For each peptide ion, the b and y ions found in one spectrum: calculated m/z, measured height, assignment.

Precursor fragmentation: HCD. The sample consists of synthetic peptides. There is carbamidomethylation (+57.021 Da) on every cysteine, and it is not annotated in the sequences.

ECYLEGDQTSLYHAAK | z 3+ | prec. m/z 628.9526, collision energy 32
- mz[147.113]=372 (y1+)
- mz[218.150]=320 (y2+)
- mz[289.187]=555 (y3+)
- mz[290.081]=610 (b2+)
- mz[351.700]=55 (y6++)
- mz[395.216]=70 (y7++)
- mz[426.246]=673 (y4+)
- mz[445.740]=62 (y8++)
- mz[453.144]=245 (b3+)
- mz[509.769]=104 (y9++)
- mz[566.228]=148 (b4+)
- mz[567.283]=86 (y10++)
- mz[589.309]=699 (y5+)
- mz[595.794]=684 (y11++)
- mz[660.315]=634 (y12++)
- mz[695.271]=94 (b5+)
- mz[702.393]=391 (y6+)
- mz[716.857]=408 (y13++)
- mz[789.425]=999 (y7+)
- mz[798.389]=296 (y14++)
- mz[890.473]=766 (y8+)
- mz[1018.532]=200 (y9+)
- mz[1133.559]=89 (y10+)
- mz[1190.580]=349 (y11+)
- mz[1319.623]=189 (y12+)

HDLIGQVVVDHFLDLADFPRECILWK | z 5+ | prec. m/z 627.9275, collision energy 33
- mz[147.113]=250 (y1+)
- mz[240.134]=131 (b4++)
- mz[253.093]=562 (b2+)
- mz[268.645]=36 (b5++)
- mz[332.674]=66 (b6++)
- mz[333.192]=385 (y2+)
- mz[366.177]=689 (b3+)
- mz[382.208]=32 (b7++)
- mz[446.276]=90 (y3+)
- mz[479.261]=689 (b4+)
- mz[481.277]=34 (b9++)
- mz[536.283]=369 (b5+)
- mz[551.297]=77 (y8++)
- mz[607.320]=69 (b11++)
- mz[624.832]=560 (y9++)
- mz[664.341]=999 (b6+)
- mz[680.854]=41 (b12++)
- mz[682.345]=154 (y10++)
- mz[687.352]=301 (y16+++)
- mz[717.864]=168 (y11++)
- mz[725.695]=230 (y17+++)
- mz[758.717]=501 (y18+++)
- mz[763.399]=332 (b20+++)
- mz[763.410]=332 (b7+)
- mz[774.406]=231 (y12++)
- mz[791.740]=582 (y19+++)
- mz[794.910]=93 (b14++)
- mz[824.763]=336 (y20+++)
- mz[831.919]=242 (y13++)
- mz[888.461]=346 (y14++)
- mz[961.995]=320 (y15++)
- mz[1030.525]=80 (y16++)
- mz[1088.038]=85 (y17++)
- mz[1137.572]=58 (y18++)

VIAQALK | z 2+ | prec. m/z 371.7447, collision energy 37
- mz[147.113]=999 (y1+)
- mz[213.160]=243 (b2+)
- mz[260.197]=807 (y2+)
- mz[284.197]=18 (b3+)
- mz[331.234]=945 (y3+)
- mz[459.293]=186 (y4+)
- mz[530.330]=989 (y5+)
- mz[643.414]=214 (y6+)

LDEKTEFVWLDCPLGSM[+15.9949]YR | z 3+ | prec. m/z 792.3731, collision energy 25
- mz[175.119]=27 (y1+)
- mz[229.118]=57 (b2+)
- mz[243.112]=8 (y3++)
- mz[338.182]=37 (y2+)
- mz[358.161]=19 (b3+)
- mz[420.208]=445 (y7++)
- mz[481.745]=16 (b8++)
- mz[485.218]=32 (y3+)
- mz[486.256]=24 (b4+)
- mz[500.223]=264 (y8++)
- mz[557.736]=17 (y9++)
- mz[572.250]=91 (y4+)
- mz[574.785]=166 (b9++)
- mz[587.304]=28 (b5+)
- mz[614.278]=51 (y10++)
- mz[629.271]=421 (y5+)
- mz[631.327]=71 (b10++)
- mz[688.840]=65 (b11++)
- mz[707.318]=114 (y11++)
- mz[716.346]=54 (b6+)
- mz[742.355]=122 (y6+)
- mz[756.852]=17 (y12++)
- mz[768.856]=32 (b12++)
- mz[817.382]=12 (b13++)
- mz[839.408]=999 (y7+)
- mz[863.415]=135 (b7+)
- mz[962.483]=610 (b8+)
- mz[999.439]=250 (y8+)
- mz[1114.466]=435 (y9+)
- mz[1131.514]=19 (y18++)
- mz[1148.562]=325 (b9+)
- mz[1227.550]=104 (y10+)
- mz[1261.646]=78 (b10+)
- mz[1376.673]=133 (b11+)
- mz[1413.629]=31 (y11+)
- mz[1536.704]=70 (b12+)

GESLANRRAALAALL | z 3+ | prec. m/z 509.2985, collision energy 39
- mz[132.102]=655 (y1+)
- mz[187.071]=85 (b2+)
- mz[245.186]=113 (y2+)
- mz[274.103]=73 (b3+)
- mz[442.738]=59 (b8++)
- mz[478.257]=26 (b9++)
- mz[513.776]=90 (b10++)
- mz[534.835]=55 (y10++)
- mz[570.318]=306 (b11++)
- mz[605.836]=999 (b12++)
- mz[641.355]=868 (b13++)
- mz[670.412]=49 (y13++)
- mz[697.897]=70 (b14++)
- mz[728.369]=12 (b7+)
- mz[1139.628]=8 (b11+)
- mz[1210.665]=23 (b12+)
- mz[1281.702]=32 (b13+)

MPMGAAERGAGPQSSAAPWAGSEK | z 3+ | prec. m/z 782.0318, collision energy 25
- mz[147.113]=55 (y1+)
- mz[229.101]=243 (b2+)
- mz[276.155]=24 (y2+)
- mz[360.141]=260 (b3+)
- mz[363.187]=22 (y3+)
- mz[387.693]=137 (y7++)
- mz[417.162]=59 (b4+)
- mz[420.209]=81 (y4+)
- mz[422.694]=23 (b8++)
- mz[423.211]=32 (y8++)
- mz[486.723]=33 (b10++)
- mz[488.200]=80 (b5+)
- mz[491.246]=55 (y5+)
- mz[515.234]=26 (b11++)
- mz[559.237]=53 (b6+)
- mz[563.760]=29 (b12++)
- mz[627.790]=249 (b13++)
- mz[658.318]=131 (y13++)
- mz[671.306]=116 (b14++)
- mz[677.325]=48 (y6+)
- mz[686.828]=131 (y14++)
- mz[714.822]=109 (b15++)
- mz[750.340]=168 (b16++)
- mz[750.857]=146 (y16++)
- mz[774.378]=648 (y7+)
- mz[785.859]=257 (b17++)
- mz[828.908]=75 (y17++)
- mz[845.415]=258 (y8+)
- mz[893.429]=159 (y18++)
- mz[916.452]=207 (y9+)
- mz[928.948]=377 (y19++)
- mz[962.943]=33 (b20++)
- mz[964.466]=215 (y20++)
- mz[972.439]=90 (b10+)
- mz[992.977]=999 (y21++)
- mz[1003.484]=165 (y10+)
- mz[1029.460]=89 (b11+)
- mz[1058.497]=814 (y22++)
- mz[1090.516]=186 (y11+)
- mz[1099.491]=29 (b23++)
- mz[1107.024]=487 (y23++)
- mz[1372.649]=21 (y14+)

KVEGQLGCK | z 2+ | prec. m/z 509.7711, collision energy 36
- mz[147.113]=352 (y1+)
- mz[307.143]=188 (y2+)
- mz[364.165]=460 (y3+)
- mz[477.249]=496 (y4+)
- mz[662.329]=465 (y6+)
- mz[791.372]=999 (y7+)
- mz[890.440]=766 (y8+)

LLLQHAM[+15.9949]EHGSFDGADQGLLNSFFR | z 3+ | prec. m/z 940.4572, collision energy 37
- mz[175.119]=775 (y1+)
- mz[227.175]=999 (b2+)
- mz[322.187]=105 (y2+)
- mz[340.259]=141 (b3+)
- mz[469.256]=97 (y3+)
- mz[545.279]=120 (b9++)
- mz[556.288]=246 (y4+)
- mz[670.331]=325 (y5+)
- mz[748.354]=111 (b13++)
- mz[783.415]=413 (y6+)
- mz[896.499]=204 (y7+)
- mz[953.520]=607 (y8+)
- mz[1072.479]=78 (y19++)
- mz[1081.579]=422 (y9+)
- mz[1196.606]=275 (y10+)
- mz[1267.643]=145 (y11+)
- mz[1324.664]=310 (y12+)
- mz[1439.691]=183 (y13+)

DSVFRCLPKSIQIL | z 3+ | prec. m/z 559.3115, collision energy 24
- mz[132.102]=939 (y1+)
- mz[203.066]=41 (b2+)
- mz[245.186]=325 (y2+)
- mz[302.135]=25 (b3+)
- mz[399.758]=10 (y7++)
- mz[439.713]=31 (b7++)
- mz[449.203]=19 (b4+)
- mz[536.315]=21 (y9++)
- mz[595.803]=20 (b10++)
- mz[605.304]=57 (b5+)
- mz[652.345]=211 (b11++)
- mz[687.900]=37 (y11++)
- mz[716.374]=999 (b12++)
- mz[737.434]=55 (y12++)
- mz[765.335]=46 (b6+)
- mz[772.916]=826 (b13++)
- mz[798.508]=47 (y7+)
- mz[878.419]=565 (b7+)
- mz[975.472]=20 (b8+)
- mz[1103.567]=19 (b9+)

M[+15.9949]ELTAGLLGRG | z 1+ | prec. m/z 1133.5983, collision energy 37
- mz[232.140]=108 (y2+)
- mz[277.085]=103 (b2+)
- mz[289.162]=257 (y3+)
- mz[390.169]=86 (b3+)
- mz[402.246]=180 (y4+)
- mz[515.330]=178 (y5+)
- mz[572.352]=188 (y6+)
- mz[643.389]=479 (y7+)
- mz[744.436]=185 (y8+)
- mz[857.520]=866 (y9+)
- mz[986.563]=999 (y10+)

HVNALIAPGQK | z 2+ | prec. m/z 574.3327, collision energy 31
- mz[147.113]=60 (y1+)
- mz[237.135]=803 (b2+)
- mz[275.171]=47 (y2+)
- mz[332.193]=63 (y3+)
- mz[351.178]=64 (b3+)
- mz[360.214]=14 (b7++)
- mz[422.215]=126 (b4+)
- mz[429.246]=999 (y4+)
- mz[500.283]=355 (y5+)
- mz[501.280]=34 (b10++)
- mz[535.299]=219 (b5+)
- mz[613.367]=124 (y6+)
- mz[648.383]=188 (b6+)
- mz[719.420]=327 (b7+)
- mz[726.451]=102 (y7+)
- mz[797.488]=130 (y8+)
- mz[873.494]=15 (b9+)
- mz[911.531]=902 (y9+)
- mz[1001.553]=16 (b10+)
- mz[1010.599]=232 (y10+)

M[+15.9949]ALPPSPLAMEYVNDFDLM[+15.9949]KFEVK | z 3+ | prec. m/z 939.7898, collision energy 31
- mz[147.113]=63 (y1+)
- mz[219.080]=785 (b2+)
- mz[246.181]=70 (y2+)
- mz[332.164]=999 (b3+)
- mz[375.224]=31 (y3+)
- mz[429.217]=26 (b4+)
- mz[455.757]=17 (y7++)
- mz[522.292]=92 (y4+)
- mz[586.805]=23 (y9++)
- mz[613.301]=16 (b6+)
- mz[650.387]=72 (y5+)
- mz[710.354]=15 (b7+)
- mz[894.475]=33 (b9+)
- mz[910.507]=25 (y7+)
- mz[1025.516]=40 (b10+)
- mz[1025.534]=40 (y8+)
- mz[1103.034]=98 (y18++)
- mz[1146.550]=41 (y19++)
- mz[1172.602]=31 (y9+)
- mz[1195.076]=89 (y20++)
- mz[1243.603]=900 (y21++)
- mz[1287.629]=27 (y10+)
- mz[1401.672]=32 (y11+)